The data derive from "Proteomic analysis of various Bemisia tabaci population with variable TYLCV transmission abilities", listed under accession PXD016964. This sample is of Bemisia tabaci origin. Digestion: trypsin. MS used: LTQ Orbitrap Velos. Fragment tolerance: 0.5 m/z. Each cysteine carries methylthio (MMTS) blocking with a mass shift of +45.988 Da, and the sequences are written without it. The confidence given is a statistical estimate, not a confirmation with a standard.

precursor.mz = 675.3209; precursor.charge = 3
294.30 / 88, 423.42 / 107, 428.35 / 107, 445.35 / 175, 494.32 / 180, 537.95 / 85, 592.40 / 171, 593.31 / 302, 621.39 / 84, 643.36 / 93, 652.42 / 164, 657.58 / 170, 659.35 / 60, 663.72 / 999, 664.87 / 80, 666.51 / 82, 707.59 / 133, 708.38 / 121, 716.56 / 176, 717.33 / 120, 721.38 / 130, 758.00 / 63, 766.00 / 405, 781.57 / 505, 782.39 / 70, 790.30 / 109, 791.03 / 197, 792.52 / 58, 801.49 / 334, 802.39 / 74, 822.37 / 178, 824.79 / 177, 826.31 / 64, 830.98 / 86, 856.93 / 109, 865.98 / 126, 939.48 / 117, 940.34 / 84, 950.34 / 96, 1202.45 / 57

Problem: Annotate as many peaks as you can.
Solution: 294.30 = y2; 423.42 = y3; 428.35 = b5-NH3; 445.35 = b5; 494.32 = y4; 537.95 = b10++; 592.40 = b6; 593.31 = y5; 643.36 = b12-H2O++; 652.42 = b12++; 716.56 = b13++; 721.38 = y6; 766.00 = b14++; 781.57 = y13-H2O++; 790.30 = y13++; 792.52 = b15-H2O++; 801.49 = b15++; 822.37 = y7; 826.31 = b8; 830.98 = y14-H2O++; 856.93 = b16-H2O++; 865.98 = b16++; 939.48 = b17++; 950.34 = y8; 1202.45 = b11

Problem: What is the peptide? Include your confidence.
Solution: SGSNVFSM[Oxidation]FTQTQVAEFK (prob. 99%)

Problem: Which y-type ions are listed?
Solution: y2, y3, y4, y5, y6, y7, y8 and y13.

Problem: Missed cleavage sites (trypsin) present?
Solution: Missed sites: 0.